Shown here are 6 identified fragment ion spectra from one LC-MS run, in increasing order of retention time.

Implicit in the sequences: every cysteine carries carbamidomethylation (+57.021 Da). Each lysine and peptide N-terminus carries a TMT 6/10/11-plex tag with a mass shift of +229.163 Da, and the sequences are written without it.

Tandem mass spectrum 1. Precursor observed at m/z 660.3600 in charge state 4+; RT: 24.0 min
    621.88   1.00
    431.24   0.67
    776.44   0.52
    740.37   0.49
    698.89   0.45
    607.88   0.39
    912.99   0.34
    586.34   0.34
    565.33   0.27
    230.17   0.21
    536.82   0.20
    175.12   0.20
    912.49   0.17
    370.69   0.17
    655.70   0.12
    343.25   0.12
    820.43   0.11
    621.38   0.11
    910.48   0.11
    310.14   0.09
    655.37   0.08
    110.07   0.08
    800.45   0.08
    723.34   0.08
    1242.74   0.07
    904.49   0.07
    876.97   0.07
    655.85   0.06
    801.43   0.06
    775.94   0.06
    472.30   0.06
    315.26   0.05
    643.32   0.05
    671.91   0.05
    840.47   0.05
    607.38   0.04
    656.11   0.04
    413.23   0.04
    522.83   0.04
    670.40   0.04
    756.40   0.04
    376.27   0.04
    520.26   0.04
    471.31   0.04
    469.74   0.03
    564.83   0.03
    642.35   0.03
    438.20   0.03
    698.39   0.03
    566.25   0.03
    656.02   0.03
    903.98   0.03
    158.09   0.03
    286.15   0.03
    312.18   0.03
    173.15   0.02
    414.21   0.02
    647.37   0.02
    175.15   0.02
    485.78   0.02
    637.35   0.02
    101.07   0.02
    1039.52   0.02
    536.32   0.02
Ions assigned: 376.27 -> y1 +K, 671.91 -> y8 2+, 800.45 -> y10 2+ +PC, 469.74 -> b6 2+, 1039.52 -> b7 +T, 520.26 -> b7 2+, 655.85 -> precursor-H2O 4+, 101.07 -> imm Q, 110.07 -> imm H, 230.17 -> cleaved tag, 656.11 -> precursor-H2O 4+ iso1
Possible identities:
1) EEELAHTPCPEKPASQK | probable, 90%
Calculated monoisotopic mass: 2637.4041 Da
Error: +2.6 ppm
Bond coverage: 4 of 16
Order taken from the database: E1-H6, P8-C9, P10-Q16

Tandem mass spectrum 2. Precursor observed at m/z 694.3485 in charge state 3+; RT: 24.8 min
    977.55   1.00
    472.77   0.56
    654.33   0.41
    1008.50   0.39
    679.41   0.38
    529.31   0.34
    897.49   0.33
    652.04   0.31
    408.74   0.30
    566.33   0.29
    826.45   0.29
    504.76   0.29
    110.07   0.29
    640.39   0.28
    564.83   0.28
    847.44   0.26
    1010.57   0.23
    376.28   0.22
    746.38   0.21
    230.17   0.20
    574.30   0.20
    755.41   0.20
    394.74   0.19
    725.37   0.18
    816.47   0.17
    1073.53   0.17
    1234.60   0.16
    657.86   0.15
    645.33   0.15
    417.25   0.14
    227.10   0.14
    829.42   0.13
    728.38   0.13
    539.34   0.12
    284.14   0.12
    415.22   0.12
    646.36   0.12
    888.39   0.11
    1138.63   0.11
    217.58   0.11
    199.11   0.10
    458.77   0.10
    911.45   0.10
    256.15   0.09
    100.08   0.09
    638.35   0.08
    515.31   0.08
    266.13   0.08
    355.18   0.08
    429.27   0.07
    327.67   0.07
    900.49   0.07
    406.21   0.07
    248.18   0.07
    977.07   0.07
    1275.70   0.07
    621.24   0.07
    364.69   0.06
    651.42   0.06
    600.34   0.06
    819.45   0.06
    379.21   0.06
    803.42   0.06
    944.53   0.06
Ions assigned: 654.33 -> y6, 327.67 -> y6 2+, 725.37 -> y7 +A, 911.45 -> y8 +W, 1008.50 -> y9 +P, 504.76 -> y9 2+, 1234.60 -> y11 +PE, 574.30 -> b4, 746.38 -> b6 +AT, 847.44 -> b7 +T, 1073.53 -> b9 +PE, 728.38 -> b6-H2O, 829.42 -> b7-H2O, 355.18 -> PWA internal, 110.07 -> imm H, 230.17 -> cleaved tag
Possible identities:
1) SAGEATTPEPWAPHASSR | probable, 90%
Calculated monoisotopic mass: 2080.0177 Da
Error: +2.9 ppm
Bond coverage: 7 of 17
Protein match: Wolframin ER transmembrane glycoprotein (Wfs1, E9PT53)
Position in protein: 108-125
Order taken from the database: S1-E4, A5-T6, P8-E9, P13-R18

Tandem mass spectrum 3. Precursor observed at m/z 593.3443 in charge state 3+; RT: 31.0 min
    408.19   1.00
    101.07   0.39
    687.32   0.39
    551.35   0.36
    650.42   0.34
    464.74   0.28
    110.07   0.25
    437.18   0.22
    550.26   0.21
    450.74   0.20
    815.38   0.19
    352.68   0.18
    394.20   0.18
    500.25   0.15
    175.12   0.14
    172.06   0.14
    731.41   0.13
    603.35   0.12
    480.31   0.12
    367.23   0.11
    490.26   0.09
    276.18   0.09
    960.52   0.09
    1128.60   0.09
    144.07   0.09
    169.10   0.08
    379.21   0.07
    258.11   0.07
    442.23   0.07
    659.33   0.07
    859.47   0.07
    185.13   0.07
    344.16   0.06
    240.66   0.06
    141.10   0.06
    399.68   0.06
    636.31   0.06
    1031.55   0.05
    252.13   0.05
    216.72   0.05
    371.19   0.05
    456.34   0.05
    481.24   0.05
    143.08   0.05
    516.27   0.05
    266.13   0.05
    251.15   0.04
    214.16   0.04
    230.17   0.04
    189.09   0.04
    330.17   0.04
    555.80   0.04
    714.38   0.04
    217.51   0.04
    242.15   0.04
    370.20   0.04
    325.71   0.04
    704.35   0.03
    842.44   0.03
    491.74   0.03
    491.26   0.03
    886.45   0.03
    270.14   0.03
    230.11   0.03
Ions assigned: 175.12 -> y1 +R, 490.26 -> y4 +TVD, 603.35 -> y5 +L, 731.41 -> y6 +Q, 859.47 -> y7 +Q, 960.52 -> y8 +T, 1031.55 -> y9 +A, 1128.60 -> y10 +P, 367.23 -> b1 +H, 480.31 -> b2 +L, 240.66 -> b2 2+, 551.35 -> b3 +A, 276.18 -> b3 2+, 650.42 -> b4 +V, 325.71 -> b4 2+, 714.38 -> y6-NH3, 842.44 -> y7-NH3, 555.80 -> y10-H2O 2+, 252.13 -> PAT-H2O internal, 270.14 -> PAT internal, 101.07 -> imm Q, 110.07 -> imm H, 230.17 -> cleaved tag
Possible identities:
1) HLAVPATQQLTVDR | confident, 99%
Calculated monoisotopic mass: 1777.0049 Da
Error: +3.5 ppm
Bond coverage: 11 of 13
Protein match: Nidogen-2 (Nid2, B5DFC9)
Position in protein: 731-744
Order taken from the database: T11-D13

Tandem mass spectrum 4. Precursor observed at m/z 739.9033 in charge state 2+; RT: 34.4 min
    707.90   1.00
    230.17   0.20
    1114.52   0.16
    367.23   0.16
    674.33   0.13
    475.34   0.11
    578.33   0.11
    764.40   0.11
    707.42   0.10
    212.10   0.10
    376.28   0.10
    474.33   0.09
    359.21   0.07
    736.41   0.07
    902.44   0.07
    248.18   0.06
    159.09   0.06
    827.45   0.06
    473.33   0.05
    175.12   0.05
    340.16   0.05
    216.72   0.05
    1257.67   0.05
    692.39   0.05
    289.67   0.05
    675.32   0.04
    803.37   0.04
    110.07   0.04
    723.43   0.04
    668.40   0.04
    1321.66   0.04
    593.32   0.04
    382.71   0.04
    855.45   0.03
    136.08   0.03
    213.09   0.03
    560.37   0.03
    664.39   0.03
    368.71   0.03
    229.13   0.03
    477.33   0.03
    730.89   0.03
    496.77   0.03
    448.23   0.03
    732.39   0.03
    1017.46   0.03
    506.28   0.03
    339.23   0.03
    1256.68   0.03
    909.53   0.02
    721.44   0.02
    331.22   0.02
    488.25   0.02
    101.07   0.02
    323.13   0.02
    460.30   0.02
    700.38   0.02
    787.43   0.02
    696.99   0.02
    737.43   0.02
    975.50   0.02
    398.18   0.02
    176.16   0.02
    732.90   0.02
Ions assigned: 376.28 -> y1 +K, 477.33 -> y2 +T, 787.43 -> y4 +YM(ox), 359.21 -> b1 +E, 506.28 -> b2 +F, 593.32 -> b3 +S, 692.39 -> b4 +V, 855.45 -> b5 +Y, 460.30 -> y2-NH3, 560.37 -> y3-CH4SO, 723.43 -> y4-CH4SO, 909.53 -> y6-CH4SO, 331.22 -> a1, 664.39 -> a4, 827.45 -> a5, 707.90 -> precursor-CH4SO 2+, 136.08 -> imm Y, 230.17 -> cleaved tag
Possible identities:
1) EFSVYM(ox)TK | probable, 90%
Calculated monoisotopic mass: 1477.7892 Da
Error: +1.9 ppm
Bond coverage: 7 of 7
Order taken from the database: none

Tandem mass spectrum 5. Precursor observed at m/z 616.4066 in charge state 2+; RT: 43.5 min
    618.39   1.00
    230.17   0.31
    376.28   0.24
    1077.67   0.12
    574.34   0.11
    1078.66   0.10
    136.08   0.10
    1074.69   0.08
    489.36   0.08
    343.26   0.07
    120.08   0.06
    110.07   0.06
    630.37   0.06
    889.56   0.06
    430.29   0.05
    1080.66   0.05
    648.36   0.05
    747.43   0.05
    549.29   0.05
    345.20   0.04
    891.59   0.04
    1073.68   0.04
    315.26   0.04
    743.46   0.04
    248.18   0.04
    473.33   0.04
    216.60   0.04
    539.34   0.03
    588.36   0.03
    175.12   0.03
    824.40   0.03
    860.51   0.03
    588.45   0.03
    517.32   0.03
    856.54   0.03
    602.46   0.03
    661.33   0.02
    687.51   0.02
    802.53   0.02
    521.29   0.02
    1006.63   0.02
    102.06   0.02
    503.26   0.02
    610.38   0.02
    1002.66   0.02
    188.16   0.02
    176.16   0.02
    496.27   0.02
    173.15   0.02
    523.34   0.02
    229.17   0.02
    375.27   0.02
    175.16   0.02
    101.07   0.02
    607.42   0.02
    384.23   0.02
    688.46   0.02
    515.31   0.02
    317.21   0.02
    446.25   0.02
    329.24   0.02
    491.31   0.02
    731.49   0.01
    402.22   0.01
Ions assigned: 376.28 -> y1 +K, 489.36 -> y2 +L, 602.46 -> y3 +I, 731.49 -> y4 +E, 802.53 -> y5 +A, 889.56 -> y6 +S, 343.26 -> b1 +L, 430.29 -> b2 +S, 630.37 -> b4 +AE, 743.46 -> b5 +I, 856.54 -> b6 +L, 315.26 -> a1, 473.33 -> a3, 102.06 -> imm E, 230.17 -> cleaved tag
Possible identities:
1) LSAEILK | probable, 95%
2) LSAELLK | unlikely, 5%
Calculated monoisotopic mass: 1230.7953 Da
Error: +2.7 ppm
Bond coverage: 6 of 6
Order taken from the database: none

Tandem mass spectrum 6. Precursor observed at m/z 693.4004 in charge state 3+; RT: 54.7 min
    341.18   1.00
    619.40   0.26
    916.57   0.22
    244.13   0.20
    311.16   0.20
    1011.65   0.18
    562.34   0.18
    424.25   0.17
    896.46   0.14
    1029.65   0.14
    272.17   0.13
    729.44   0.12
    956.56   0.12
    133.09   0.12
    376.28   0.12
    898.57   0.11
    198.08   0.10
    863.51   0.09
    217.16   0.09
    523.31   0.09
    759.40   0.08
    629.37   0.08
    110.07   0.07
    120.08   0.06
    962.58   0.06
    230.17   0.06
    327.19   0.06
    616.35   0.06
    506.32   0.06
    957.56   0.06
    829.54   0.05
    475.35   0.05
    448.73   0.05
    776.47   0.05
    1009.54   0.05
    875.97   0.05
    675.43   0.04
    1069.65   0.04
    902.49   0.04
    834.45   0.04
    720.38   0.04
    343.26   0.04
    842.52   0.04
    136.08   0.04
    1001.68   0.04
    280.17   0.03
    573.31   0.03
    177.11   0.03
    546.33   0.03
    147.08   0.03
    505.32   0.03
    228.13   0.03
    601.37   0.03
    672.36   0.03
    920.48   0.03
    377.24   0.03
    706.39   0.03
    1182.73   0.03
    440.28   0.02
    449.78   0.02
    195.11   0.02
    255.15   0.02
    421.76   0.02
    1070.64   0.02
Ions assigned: 272.17 -> y2 +PR, 672.36 -> y6, 759.40 -> y7 +S, 896.46 -> y8 +H, 448.73 -> y8 2+, 1009.54 -> y9 +I, 616.35 -> b4, 729.44 -> b5 +I, 842.52 -> b6 +I, 956.56 -> b7 +N, 1069.65 -> b8 +I, 1182.73 -> b9 +I, 255.15 -> y2-NH3, 110.07 -> imm H, 230.17 -> cleaved tag
Possible identities:
1) GLESIINIIHSSLAEPR | confident, 98%
Calculated monoisotopic mass: 2077.1734 Da
Error: +2.8 ppm
Bond coverage: 9 of 16
Protein match: Fatty acid synthase (Fasn, P12785)
Position in protein: 2483-2499
Order taken from the database: G1-S4, S12-E15, P16-R17

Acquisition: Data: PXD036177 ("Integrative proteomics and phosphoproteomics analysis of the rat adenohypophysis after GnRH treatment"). The biological source of the sample is Rattus norvegicus. Digestion enzyme: trypsin. The mass spectrometer used was Q Exactive HF, with HCD as the fragmentation method.